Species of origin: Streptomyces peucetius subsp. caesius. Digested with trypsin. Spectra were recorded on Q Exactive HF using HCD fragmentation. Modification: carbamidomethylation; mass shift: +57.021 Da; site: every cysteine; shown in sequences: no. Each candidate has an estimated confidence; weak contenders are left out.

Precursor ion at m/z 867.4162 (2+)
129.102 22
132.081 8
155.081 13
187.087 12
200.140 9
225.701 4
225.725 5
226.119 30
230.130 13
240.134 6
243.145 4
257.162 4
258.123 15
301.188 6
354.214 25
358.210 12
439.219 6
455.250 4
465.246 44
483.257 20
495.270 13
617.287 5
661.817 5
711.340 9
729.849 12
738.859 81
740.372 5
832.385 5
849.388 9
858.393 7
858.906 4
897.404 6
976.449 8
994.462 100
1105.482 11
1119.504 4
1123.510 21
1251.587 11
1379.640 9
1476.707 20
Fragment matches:
301.188 → y3
358.210 → y4
495.270 → y5
711.340 → y7
897.404 → y9
994.462 → y10
1123.510 → y11
1251.587 → y12
661.817 → y13²⁺
1379.640 → y14
1476.707 → y15
738.859 → y15²⁺
258.123 → b2
740.372 → b7
129.102 → y1-H2O
976.449 → y10-H2O
1105.482 → y11-H2O
617.287 → y12-H2O²⁺
729.849 → y15-H2O²⁺
439.219 → b9-NH3²⁺
230.130 → a2
858.906 → prec-NH3²⁺
155.081 → PG internal
200.140 → AK internal
226.119 → PGA internal
257.162 → GAK internal
354.214 → PGAK internal
483.257 → PGAKE internal
Suggested sequence: AWPGAKEPGESEHGGPK
Conf.: 0.99
Mods: none; Elemental formula: C76H112N22O25; Mass error: +0.5 ppm; Share of listed intensity explained: 82%; Bonds covered: 11 of 16; Source protein: NADH-quinone oxidoreductase subunit C (OGH68_21435, A0ABY6ICS8); Organism: Streptomyces peucetius; Observed mass: 1732.818 Da